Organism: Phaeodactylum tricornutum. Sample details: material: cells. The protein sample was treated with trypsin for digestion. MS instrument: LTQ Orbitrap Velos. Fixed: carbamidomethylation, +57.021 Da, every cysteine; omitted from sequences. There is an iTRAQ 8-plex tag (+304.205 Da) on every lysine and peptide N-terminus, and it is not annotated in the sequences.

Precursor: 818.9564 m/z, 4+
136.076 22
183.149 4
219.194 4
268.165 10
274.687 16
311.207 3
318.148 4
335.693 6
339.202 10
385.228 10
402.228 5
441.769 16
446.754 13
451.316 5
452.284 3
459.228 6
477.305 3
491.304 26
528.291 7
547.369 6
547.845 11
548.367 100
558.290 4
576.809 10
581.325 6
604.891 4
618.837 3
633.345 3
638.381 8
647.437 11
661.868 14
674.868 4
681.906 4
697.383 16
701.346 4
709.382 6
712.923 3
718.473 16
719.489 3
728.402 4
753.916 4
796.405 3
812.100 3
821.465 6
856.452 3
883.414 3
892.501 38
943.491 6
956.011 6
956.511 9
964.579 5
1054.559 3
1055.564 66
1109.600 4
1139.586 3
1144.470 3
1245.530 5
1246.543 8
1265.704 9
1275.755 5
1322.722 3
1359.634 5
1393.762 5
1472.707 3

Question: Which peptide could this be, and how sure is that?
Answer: SLSATGAYPIGALEQFSPTIM[+15.9949]VAVPK
Probability correct: 99%

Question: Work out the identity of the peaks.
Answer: 136.076 [imm. Y], 268.165 [int(PIG)], 274.687 [y_2²⁺], 318.148 [int(M[+15.9949]VA)], 339.202 [int(PIGA)], 451.316 [y_1], 452.284 [int(PIGAL)], 459.228 [int(PTIM[+15.9949])], 548.367 [y_2], 558.290 [int(PTIM[+15.9949]V)], 581.325 [int(PIGALE)], 638.381 [y_9²⁺], 647.437 [y_3], 681.906 [y_10²⁺], 718.473 [y_4], 821.465 [b_6], 892.501 [b_7], 964.579 [y_6], 1055.564 [b_8], 1265.704 [b_10], 1275.755 [y_9], 1322.722 [b_11], 1393.762 [b_12]

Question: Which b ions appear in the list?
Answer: b6, b7, b8, b10, b11 and b12.

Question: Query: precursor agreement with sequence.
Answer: Compared with the calculated m/z (818.9570), the error amounts to -0.7 ppm.

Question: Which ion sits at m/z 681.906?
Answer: Peak at m/z 681.906, assigned y_10²⁺: the last 10 residues (SPTIMVAVPK), charge 2+.